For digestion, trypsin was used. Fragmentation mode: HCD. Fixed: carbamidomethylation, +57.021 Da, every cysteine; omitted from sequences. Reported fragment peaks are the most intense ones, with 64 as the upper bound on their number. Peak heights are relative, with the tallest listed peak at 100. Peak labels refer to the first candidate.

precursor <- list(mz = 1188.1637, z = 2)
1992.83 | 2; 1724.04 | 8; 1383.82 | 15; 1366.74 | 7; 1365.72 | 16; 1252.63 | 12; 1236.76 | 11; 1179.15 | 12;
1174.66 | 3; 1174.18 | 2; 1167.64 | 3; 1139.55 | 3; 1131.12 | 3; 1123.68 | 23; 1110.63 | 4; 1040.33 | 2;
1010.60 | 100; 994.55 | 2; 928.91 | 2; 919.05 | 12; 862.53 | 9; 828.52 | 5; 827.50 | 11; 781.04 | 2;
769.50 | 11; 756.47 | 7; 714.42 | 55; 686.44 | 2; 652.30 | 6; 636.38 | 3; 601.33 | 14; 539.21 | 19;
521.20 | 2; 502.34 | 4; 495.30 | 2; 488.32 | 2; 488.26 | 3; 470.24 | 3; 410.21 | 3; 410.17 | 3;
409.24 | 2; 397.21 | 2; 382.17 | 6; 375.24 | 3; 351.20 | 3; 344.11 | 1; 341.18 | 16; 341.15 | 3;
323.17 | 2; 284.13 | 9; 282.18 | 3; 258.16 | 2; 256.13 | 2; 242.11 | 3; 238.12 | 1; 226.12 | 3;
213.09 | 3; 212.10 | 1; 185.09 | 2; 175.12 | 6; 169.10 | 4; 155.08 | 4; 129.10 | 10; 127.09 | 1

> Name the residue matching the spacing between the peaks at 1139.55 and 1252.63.
Observed difference: 113.08. Matching residue: leucine or isoleucine (L/I). Residue mass: 113.08.

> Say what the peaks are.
[(1010.60, "y10"), (714.42, "internal PDKFII"), (1123.68, "y11"), (539.21, "b6"), (341.18, "internal PDK"), (1365.72, "b13"), (1383.82, "y13"), (601.33, "internal PDKFI"), (1252.63, "b12"), (1179.15, "precursor-H2O^2"), (919.05, "y17^2"), (1236.76, "y12"), (769.50, "y7"), (284.13, "internal PGE"), (862.53, "y16^2"), (1724.04, "y16"), (756.47, "y14^2"), (175.12, "y1"), (652.30, "b7"), (382.17, "a5"), (155.08, "internal GP"), (502.34, "internal KFII"), (169.10, "internal PA"), (341.15, "internal GPGE"), (488.26, "internal PDKF"), (1139.55, "b11"), (242.11, "internal SGP"), (410.17, "b5"), (375.24, "y3"), (213.09, "internal PD"), (282.18, "internal PAI"), (256.13, "internal SPA"), (488.32, "y4"), (397.21, "internal PGEL"), (185.09, "internal SP"), (521.20, "b6-H2O"), (238.12, "internal SPA-H2O"), (212.10, "internal GPG"), (127.09, "internal GP-CO")]

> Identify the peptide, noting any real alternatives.
1) [Gln->pyro-Glu]-QSGPGELPDKFIIPGSPAIISIR, fairly high, 90%